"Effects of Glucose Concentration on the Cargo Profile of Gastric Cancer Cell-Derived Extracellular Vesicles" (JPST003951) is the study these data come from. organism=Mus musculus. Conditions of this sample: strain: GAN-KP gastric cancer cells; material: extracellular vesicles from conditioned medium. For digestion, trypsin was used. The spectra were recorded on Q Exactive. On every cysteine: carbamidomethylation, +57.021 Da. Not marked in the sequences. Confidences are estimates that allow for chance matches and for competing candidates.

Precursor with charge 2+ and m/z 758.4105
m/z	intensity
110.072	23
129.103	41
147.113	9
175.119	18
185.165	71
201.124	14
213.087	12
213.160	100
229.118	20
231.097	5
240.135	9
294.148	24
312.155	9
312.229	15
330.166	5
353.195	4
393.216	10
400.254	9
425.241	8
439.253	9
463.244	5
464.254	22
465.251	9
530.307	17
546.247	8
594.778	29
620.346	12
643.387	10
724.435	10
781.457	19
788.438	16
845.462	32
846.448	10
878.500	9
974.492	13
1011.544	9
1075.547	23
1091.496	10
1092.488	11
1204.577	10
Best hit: VLVETEGPAGVAVM(ox)K
How sure: secure
Close rivals: none close
Elemental formula: C66H114N16O22S
Calculated monoisotopic mass: 1514.8014 Da
Share of listed intensity explained: 73%
Backbone bonds with an ion: 11 of 14
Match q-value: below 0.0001
Residues whose order the peaks leave open: V1-L2, P8-A9, G10-V11
Peak assignments: {"y(1)+": 147.113, "y(2)+": 294.148, "y(3)+": 393.216, "y(4)+": 464.254, "y(6)+": 620.346, "y(8)+": 788.438, "y(9)+": 845.462, "y(10)+": 974.492, "y(11)+": 1075.547, "y(12)+": 1204.577, "b(2)+": 213.160, "b(3)+": 312.229, "y(1)-H2O+": 129.103, "y(4)-CH4SO+": 400.254, "y(8)-CH4SO+": 724.435, "y(9)-CH4SO+": 781.457, "y(11)-CH4SO+": 1011.544, "a(2)+": 185.165, "int VE-CO": 201.124, "int ET-H2O": 213.087, "int VE": 229.118, "int ET": 231.097, "int VET-H2O": 312.155, "int VET": 330.166}